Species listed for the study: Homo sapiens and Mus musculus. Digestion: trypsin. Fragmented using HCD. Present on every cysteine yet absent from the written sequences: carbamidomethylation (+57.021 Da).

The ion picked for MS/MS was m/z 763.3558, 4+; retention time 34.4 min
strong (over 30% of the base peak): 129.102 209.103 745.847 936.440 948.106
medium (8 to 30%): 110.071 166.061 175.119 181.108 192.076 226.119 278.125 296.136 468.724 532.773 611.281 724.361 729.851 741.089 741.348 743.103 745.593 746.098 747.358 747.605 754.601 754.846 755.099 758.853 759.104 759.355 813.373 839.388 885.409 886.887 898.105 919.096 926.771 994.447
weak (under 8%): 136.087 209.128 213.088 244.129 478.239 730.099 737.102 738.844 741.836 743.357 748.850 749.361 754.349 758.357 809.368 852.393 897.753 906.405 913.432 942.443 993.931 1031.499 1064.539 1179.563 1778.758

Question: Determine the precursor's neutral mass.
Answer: The value is 3049.394 Da, the product of (m/z − 1.00728) and 4.

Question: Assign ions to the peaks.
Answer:
Imm-H 110.071
y1 175.119
a2 181.108
b2 209.103
PD internal 213.088
DK internal 244.129
b3-H2O 278.125
b3 296.136
y8 2+ 468.724
b5-H2O 478.239
y9 2+ 532.773
y5 611.281
y6 724.361
y25 4+ 745.593
y25 4+ isotope 745.847
y25 4+ 2nd isotope 746.098
prec-CH4SO 4+ 747.358
prec-CH4SO 4+ isotope 747.605
b13 2+ 748.850
prec-H2O 4+ 758.853
prec-NH3 4+ 759.104
prec-NH3 4+ isotope 759.355
y20 3+ 809.368
b14 2+ 813.373
y7 839.388
y21 3+ 852.393
y22 3+ 885.409
b15 2+ 886.887
y15 2+ 906.405
y23 3+ 919.096
y8 936.440
y24 3+ 948.106
b17 2+ 993.931
y9 1064.539
y10 1179.563

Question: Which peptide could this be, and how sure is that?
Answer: AHSTVETERLDQEEM[Oxidation]VDKPDIGSYER (0.99)